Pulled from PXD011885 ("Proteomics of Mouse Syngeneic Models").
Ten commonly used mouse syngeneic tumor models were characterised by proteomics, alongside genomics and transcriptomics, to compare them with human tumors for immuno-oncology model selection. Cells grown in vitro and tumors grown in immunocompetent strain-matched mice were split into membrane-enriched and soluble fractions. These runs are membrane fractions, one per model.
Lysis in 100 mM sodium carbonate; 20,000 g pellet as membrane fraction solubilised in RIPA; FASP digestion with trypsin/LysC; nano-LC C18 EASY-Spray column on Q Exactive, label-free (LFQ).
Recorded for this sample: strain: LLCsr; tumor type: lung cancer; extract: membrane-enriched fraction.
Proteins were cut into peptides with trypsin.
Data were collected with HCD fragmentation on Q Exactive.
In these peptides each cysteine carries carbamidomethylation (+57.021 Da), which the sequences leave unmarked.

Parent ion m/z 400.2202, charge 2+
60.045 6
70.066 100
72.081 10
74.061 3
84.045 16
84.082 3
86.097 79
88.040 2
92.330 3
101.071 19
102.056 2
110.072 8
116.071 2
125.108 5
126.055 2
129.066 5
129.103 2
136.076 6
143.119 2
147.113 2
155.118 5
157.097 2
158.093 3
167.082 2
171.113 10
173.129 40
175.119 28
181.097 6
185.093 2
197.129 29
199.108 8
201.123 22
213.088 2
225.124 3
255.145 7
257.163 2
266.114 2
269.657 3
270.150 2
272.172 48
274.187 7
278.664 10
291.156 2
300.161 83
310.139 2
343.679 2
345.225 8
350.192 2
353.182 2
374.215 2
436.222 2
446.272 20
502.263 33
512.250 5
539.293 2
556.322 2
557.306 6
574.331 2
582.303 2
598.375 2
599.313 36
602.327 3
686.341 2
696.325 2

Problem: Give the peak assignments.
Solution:
- 60.05: imm S
- 70.07: imm P
- 74.06: imm T
- 84.05: imm E-H2O
- 86.10: imm L/I
- 102.06: imm E
- 157.10: int(SP-CO)
- 158.09: y1-NH3
- 167.08: int(SP-H2O)
- 171.11: int(PT-CO)
- 173.13: a2
- 175.12: y1
- 181.10: int(PT-H2O)
- 185.09: int(SP)
- 199.11: int(PT)
- 201.12: b2
- 255.15: y2-NH3
- 272.17: y2
- 291.16: y5-H2O++
- 300.16: y5++
- 343.68: y6++
- 502.26: y4
- 599.31: y5
- 686.34: y6

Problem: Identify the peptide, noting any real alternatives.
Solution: LSPTEPR
P(correct): 0.85

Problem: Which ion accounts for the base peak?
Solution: It is imm P at m/z 70.066: the immonium ion of proline.

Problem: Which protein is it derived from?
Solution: Secretory carrier-associated membrane protein 3 (Scamp3, O35609), residues 77 to 83 (shared; other genes: 1).